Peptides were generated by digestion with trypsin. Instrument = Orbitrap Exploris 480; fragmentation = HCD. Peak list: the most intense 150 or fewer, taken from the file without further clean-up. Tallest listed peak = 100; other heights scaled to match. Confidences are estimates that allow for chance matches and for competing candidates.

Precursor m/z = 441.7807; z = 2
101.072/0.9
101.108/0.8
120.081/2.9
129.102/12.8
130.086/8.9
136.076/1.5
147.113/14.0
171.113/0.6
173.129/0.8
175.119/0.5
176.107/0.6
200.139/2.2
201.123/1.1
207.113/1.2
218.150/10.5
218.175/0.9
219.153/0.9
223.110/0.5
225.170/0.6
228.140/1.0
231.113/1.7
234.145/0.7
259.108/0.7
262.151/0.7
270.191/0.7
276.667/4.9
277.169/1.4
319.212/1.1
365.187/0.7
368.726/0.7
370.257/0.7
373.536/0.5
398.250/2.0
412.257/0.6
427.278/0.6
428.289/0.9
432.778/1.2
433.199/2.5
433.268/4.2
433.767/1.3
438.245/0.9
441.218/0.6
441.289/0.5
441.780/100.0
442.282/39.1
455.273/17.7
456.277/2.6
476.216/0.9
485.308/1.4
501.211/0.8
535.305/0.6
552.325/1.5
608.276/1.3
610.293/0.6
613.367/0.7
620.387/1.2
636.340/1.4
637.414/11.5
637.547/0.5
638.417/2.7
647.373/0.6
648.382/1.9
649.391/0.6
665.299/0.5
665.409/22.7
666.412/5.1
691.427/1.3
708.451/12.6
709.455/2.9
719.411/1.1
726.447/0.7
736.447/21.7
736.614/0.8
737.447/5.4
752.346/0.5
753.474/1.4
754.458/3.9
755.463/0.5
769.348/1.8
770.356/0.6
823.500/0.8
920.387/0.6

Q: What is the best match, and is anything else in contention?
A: RLQGPLAK (confidence 99%)

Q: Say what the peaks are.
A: y1 +K = 147.11; y2 +A = 218.15; y4 +PL = 428.29; y5 +G = 485.31; y6 +Q = 613.37; y7 +L = 726.45; b2 +RL = 270.19; b3 +Q = 398.25; b4 +G = 455.27; b4(2+) = 228.14; b5 +P = 552.33; b5(2+) = 276.67; b6 +L = 665.41; b7 +A = 736.45; b7(2+) = 368.73; y1-H2O = 129.10; y1-NH3 = 130.09; y2-H2O = 200.14; y2-NH3 = 201.12; b4-NH3 = 438.25; b6-NH3 = 648.38; a3 = 370.26; a4 = 427.28; a6 = 637.41; a7 = 708.45; precursor-H2O(2+) = 432.78; precursor-NH3(2+) = 433.27; precursor(2+) = 441.78; Q immonium = 101.07; K immonium = 101.11; y2+i = 219.15; b5(2+)+i = 277.17; precursor-NH3(2+)+i = 433.77; precursor(2+)+i = 442.28; b4+i = 456.28; a6+i = 638.42; b6-NH3+i = 649.39; b6+i = 666.41; a7+i = 709.46; b7+i = 737.45

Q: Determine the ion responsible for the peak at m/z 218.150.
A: m/z 218.150 is y2: the last 2 residues (AK), charge 1+.

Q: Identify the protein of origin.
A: 4Fe-4S ferredoxin iron-sulfur binding domain-containing protein (Celly_1857, F0RCI3, Cellulophaga lytica), residues 149 to 156.